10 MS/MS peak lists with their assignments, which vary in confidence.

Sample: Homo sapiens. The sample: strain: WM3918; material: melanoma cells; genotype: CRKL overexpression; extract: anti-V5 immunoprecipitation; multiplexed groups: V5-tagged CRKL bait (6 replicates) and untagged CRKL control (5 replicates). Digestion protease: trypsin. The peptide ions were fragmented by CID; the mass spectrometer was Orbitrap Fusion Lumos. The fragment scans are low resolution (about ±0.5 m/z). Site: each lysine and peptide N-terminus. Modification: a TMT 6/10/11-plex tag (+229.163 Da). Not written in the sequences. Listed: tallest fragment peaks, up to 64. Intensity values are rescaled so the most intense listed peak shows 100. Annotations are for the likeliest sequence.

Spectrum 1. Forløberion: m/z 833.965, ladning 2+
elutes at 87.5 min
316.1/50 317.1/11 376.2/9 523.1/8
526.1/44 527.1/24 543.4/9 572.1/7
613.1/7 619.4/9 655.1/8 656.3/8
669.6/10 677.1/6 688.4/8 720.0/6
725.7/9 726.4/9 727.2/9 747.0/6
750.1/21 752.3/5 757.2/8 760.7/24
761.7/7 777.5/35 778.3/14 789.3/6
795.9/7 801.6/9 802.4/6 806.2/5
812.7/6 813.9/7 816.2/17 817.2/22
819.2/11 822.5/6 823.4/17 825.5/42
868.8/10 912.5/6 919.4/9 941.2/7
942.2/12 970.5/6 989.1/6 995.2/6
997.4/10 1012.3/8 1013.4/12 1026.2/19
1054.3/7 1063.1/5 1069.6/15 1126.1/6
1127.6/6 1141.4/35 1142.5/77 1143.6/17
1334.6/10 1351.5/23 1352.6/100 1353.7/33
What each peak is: -
Possible identities: no confident match
Observed mass: 1665.915 Da

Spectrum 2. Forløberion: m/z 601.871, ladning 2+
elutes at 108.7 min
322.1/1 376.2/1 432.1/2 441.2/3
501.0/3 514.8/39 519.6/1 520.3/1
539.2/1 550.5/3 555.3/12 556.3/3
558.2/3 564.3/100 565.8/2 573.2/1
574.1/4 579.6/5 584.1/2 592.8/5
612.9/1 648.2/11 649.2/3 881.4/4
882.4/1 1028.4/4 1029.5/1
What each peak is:
- 322.1: y3
- 555.3: b3
- 556.3: b3 isotope
- 592.8: prec-H2O++
- 648.2: y6
- 649.2: y6 isotope
- 881.4: b6
- 882.4: b6 isotope
- 1028.4: b7
- 1029.5: b7 isotope
Possible identities: {"ILVPTQFVG": 0.35, "LLVPTQFVG": 0.35}
I/L variants: identical fragment masses.
Observed mass: 1201.727 Da

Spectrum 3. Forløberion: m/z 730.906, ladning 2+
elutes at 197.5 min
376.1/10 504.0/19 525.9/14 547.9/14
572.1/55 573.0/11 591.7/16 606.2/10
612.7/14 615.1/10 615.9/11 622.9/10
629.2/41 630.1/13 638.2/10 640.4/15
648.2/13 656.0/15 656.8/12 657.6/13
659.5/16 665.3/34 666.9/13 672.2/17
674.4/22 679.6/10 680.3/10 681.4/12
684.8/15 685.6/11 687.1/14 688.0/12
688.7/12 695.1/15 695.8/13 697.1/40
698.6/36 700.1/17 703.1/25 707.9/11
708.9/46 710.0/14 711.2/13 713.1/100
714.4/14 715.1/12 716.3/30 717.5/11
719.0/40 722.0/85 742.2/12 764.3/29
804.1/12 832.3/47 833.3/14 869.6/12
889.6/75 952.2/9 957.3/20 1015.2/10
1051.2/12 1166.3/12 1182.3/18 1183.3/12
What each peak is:
- 572.1: y5
- 573.0: y5 isotope
- 629.2: y6
- 630.1: y6 isotope
- 719.0: b4
- 722.0: prec-H2O++
- 742.2: y7
- 832.3: b5
- 833.3: b5 isotope
- 1182.3: b9
- 1183.3: b9 isotope
Possible identities: {"NVFELGPPVM[Oxidation]L": 0.25}
Observed mass: 1459.797 Da

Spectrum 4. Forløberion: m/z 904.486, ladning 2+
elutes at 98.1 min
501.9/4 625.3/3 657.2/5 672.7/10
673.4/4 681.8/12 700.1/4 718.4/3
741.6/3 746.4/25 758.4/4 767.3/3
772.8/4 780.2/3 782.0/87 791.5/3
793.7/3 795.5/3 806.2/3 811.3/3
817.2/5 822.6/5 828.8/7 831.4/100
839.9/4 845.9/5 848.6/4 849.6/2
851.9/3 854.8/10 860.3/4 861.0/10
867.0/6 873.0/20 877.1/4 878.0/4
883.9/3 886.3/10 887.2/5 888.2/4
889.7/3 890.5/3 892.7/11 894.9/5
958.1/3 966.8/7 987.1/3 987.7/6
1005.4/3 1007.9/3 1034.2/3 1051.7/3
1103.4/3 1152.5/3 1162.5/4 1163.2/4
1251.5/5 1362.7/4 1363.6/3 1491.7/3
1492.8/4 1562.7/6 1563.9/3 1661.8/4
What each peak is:
- 758.4: b6
- 886.3: y8-NH3
- 887.2: y8-NH3 isotope
- 1362.7: b11
- 1363.6: b11 isotope
- 1491.7: b12
- 1562.7: b13
- 1563.9: b13 isotope
- 1661.8: b14
Possible identities: {"GIGTVTFEQSIEAVQ": 0.90}
Calculated mass: 1806.9566 Da
Matched intensity: 8%
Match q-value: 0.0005
Observed mass: 1806.957 Da

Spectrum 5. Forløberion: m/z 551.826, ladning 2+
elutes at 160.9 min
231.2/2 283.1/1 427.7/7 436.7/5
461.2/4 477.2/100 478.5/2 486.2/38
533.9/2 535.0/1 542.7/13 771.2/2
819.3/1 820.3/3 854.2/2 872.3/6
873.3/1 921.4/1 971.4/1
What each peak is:
- 231.2: y2
- 542.7: prec-H2O++
- 771.2: b4
- 872.3: b5
- 873.3: b5 isotope
- 971.4: b6
Possible identities: {"QINWTVL": 0.80}
Observed mass: 1101.637 Da

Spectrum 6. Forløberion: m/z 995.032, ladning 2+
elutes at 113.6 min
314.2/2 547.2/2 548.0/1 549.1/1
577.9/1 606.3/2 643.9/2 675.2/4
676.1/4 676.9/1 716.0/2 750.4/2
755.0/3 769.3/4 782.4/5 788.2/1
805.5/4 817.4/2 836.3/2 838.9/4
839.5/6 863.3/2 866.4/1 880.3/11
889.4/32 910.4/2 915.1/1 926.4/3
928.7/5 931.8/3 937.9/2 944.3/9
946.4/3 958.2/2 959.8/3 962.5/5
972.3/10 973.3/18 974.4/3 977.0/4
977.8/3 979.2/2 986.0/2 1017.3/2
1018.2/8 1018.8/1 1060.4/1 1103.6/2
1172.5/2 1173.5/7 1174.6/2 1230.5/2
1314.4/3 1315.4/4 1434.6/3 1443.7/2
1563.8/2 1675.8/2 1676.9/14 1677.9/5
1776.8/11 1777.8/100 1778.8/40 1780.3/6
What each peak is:
- 314.2: y3
- 675.2: b4
- 755.0: b5-NH3
- 944.3: a7
- 972.3: b7
- 986.0: prec-H2O++
- 1017.3: y10
- 1172.5: b9
- 1314.4: y13
- 1675.8: b14
- 1776.8: b15
Possible identities: {"MSVQPTVSLGGFEITPP": 0.75}
Observed mass: 1988.049 Da

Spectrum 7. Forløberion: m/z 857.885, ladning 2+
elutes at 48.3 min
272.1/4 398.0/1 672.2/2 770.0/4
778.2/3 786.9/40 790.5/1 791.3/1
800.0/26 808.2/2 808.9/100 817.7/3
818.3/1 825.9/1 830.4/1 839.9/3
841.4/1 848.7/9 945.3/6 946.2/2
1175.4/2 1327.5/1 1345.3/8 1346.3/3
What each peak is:
- 272.1: y2
- 672.2: y6-H3PO4
- 770.0: y6
- 786.9: y7-H3PO4
- 808.9: prec-H3PO4++
- 830.4: b5
- 848.7: prec-H2O++
- 945.3: b6
- 946.2: b6 isotope
- 1175.4: b8
- 1345.3: b10-H3PO4
- 1346.3: b10-H3PO4 isotope
Possible identities: {"QNTAWDTETS[Phospho]PR": 0.60}
Observed mass: 1713.755 Da

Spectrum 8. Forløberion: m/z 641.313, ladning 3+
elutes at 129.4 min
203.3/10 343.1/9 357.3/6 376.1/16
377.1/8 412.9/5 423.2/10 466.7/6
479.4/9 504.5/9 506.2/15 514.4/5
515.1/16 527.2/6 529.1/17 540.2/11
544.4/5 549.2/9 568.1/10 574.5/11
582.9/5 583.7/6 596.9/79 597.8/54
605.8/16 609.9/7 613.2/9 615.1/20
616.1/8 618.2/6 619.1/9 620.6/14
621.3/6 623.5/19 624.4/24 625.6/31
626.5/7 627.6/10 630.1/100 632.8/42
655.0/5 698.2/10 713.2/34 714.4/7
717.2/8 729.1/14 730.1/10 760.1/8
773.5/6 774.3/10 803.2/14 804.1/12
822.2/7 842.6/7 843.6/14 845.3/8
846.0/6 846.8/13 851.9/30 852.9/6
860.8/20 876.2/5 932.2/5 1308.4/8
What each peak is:
- 203.3: y2
- 343.1: b1
- 466.7: b8++
- 479.4: b3-H2O
- 596.9: b10++
- 615.1: y6
- 616.1: y6 isotope
- 623.5: b5-H2O
- 698.2: b6
- 729.1: y7
- 760.1: b13++
- 845.3: b7
- 860.8: b15++
Possible identities: {"IGPGSGFSNFNPNSNPS": 0.99}
Calculated mass: 1920.9169 Da
Matched intensity: 23%
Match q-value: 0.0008
Observed mass: 1920.917 Da

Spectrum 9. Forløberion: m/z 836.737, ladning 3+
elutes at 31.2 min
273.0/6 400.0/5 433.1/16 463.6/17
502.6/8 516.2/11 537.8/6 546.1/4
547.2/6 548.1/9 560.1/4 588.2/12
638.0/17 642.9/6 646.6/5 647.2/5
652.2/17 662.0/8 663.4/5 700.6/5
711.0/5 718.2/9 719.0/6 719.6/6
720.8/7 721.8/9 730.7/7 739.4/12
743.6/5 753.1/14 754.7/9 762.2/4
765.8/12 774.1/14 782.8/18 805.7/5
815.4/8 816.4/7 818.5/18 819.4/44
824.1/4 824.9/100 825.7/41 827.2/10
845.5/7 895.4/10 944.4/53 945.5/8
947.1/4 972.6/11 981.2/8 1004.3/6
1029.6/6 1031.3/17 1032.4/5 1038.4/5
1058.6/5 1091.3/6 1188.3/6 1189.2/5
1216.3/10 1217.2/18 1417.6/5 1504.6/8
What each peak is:
- 433.1: y2
- 502.6: y8++
- 516.2: b9++
- 546.1: y9++
- 548.1: y3
- 646.6: y11++
- 652.2: b12++
- 662.0: y4
- 711.0: y12++
- 739.4: y13++
- 753.1: b14++
- 782.8: y14++
- 827.2: b7-H2O
- 895.4: b17++
- 944.4: b8
- 945.5: b8 isotope
- 947.1: y7
- 981.2: b19++
- 1004.3: y8
- 1031.3: b9
- 1032.4: b9 isotope
- 1038.4: b20++
- 1091.3: y9
- 1216.3: b11
- 1417.6: b13
- 1504.6: b14
Possible identities: {"GPSGTDTVSGQSNSGNNGNN[Deamidated]GK": 0.60, "GPSGTDTVSGQSNSGNN[Deamidated]GNNGK": 0.20, "GPSGTDTVSGQSNSGNNGN[Deamidated]NGK": 0.15}
Localization is not certain.
Observed mass: 2507.189 Da

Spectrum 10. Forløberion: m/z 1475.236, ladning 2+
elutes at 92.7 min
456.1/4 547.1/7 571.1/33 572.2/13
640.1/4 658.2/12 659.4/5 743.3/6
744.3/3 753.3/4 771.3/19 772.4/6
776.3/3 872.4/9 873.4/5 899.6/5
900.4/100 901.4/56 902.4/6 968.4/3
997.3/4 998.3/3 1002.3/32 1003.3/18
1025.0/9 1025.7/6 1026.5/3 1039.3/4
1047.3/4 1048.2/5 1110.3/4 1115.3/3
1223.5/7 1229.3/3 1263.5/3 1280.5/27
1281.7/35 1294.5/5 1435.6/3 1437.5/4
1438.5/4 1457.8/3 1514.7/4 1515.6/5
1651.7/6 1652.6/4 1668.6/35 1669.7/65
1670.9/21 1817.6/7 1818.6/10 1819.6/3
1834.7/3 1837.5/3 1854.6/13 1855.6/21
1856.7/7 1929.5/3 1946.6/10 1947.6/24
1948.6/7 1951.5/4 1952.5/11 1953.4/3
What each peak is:
- 456.1: b2
- 547.1: y5
- 571.1: b3
- 572.2: b3 isotope
- 640.1: b4-H2O
- 658.2: b4
- 743.3: a5
- 753.3: b5-H2O
- 771.3: b5
- 772.4: b5 isotope
- 776.3: y7
- 872.4: a6
- 900.4: b6
- 901.4: b6 isotope
- 997.3: b7
- 1002.3: y9
- 1003.3: y9 isotope
- 1025.0: y20++
- 1115.3: y10
- 1229.3: y11
- 1263.5: b10-NH3
- 1280.5: b10
- 1294.5: y25-H2O++
- 1651.7: y16-NH3
- 1652.6: y16-NH3 isotope
- 1668.6: y16
- 1854.6: y18
Possible identities: {"LLDSLEPPGEPGPSTNIPENDTVDGR picked at isotope +1": 0.80, "LLDSLEPPGEPGPSTN[Deamidated]IPENDTVDGR": 0.15}
Deamidation and a 13C precursor both add about 1 Da.
Observed mass: 2948.457 Da (M+1 peak)